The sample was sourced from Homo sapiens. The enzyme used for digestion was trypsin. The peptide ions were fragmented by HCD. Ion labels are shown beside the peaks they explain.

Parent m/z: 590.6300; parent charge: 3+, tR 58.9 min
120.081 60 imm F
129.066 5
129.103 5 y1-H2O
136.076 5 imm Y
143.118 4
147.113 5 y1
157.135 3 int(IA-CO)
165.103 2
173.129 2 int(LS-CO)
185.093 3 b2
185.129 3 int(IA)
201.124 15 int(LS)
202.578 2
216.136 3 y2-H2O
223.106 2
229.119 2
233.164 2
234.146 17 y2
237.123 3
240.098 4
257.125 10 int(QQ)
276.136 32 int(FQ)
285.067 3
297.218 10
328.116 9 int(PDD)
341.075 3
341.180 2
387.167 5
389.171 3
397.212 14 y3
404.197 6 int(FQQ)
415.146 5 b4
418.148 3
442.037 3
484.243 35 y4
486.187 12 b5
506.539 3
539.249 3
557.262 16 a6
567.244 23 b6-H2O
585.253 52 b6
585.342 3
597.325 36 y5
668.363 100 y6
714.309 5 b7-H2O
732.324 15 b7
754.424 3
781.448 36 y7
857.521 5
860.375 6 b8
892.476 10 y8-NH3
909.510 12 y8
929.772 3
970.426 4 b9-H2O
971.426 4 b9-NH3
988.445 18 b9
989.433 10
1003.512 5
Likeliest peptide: SPDDAVFQQIALSYSK picked at isotope +1
Estimated probability: 90%
Chemical formula: C79H121N19O27
Bonds covered: 13 of 15
Protein match: Carboxypeptidase D (CPD, O75976)
Residues: 694-709
Protein's organism: Homo sapiens